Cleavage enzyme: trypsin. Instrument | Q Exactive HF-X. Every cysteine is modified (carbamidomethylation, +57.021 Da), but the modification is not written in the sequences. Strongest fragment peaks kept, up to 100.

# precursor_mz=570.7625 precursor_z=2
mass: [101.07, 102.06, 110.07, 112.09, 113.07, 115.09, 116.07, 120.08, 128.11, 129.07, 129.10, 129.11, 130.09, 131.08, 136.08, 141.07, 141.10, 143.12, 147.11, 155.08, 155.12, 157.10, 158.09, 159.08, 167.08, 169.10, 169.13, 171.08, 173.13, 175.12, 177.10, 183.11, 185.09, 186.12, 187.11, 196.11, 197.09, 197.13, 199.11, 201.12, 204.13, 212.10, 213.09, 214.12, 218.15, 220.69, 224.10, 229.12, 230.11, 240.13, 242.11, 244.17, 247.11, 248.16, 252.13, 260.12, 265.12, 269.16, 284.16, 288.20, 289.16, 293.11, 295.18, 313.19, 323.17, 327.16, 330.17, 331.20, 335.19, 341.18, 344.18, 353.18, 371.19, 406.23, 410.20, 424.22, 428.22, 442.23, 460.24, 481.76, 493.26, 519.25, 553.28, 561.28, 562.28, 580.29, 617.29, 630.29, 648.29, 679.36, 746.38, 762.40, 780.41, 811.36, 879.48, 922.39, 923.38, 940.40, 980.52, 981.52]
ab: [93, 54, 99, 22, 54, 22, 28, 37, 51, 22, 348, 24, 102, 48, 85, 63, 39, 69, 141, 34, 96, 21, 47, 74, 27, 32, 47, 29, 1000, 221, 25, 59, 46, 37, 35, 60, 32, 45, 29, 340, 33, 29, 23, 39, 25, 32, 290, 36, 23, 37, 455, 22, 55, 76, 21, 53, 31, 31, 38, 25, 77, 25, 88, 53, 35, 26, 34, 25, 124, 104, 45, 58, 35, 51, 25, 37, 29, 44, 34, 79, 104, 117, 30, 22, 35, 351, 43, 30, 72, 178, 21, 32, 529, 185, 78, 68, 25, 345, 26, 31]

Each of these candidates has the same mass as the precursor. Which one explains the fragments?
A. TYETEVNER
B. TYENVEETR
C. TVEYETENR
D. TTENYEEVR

C
The number of matched b and y ions is 2 for A, 2 for B, 8 for C and 1 for D.

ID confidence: 0.99
Ion assignments:
- 102.06: immonium E
- 112.09: immonium R-NH3
- 129.11: immonium R
- 136.08: immonium Y
- 158.09: y1-NH3
- 173.13: a2
- 175.12: y1
- 183.11: b2-H2O
- 201.12: b2
- 289.16: y2
- 330.17: b3
- 519.25: y4
- 630.29: y5-H2O
- 648.29: y5
- 811.36: y6
- 922.39: y7-H2O
- 923.38: y7-NH3
- 940.40: y7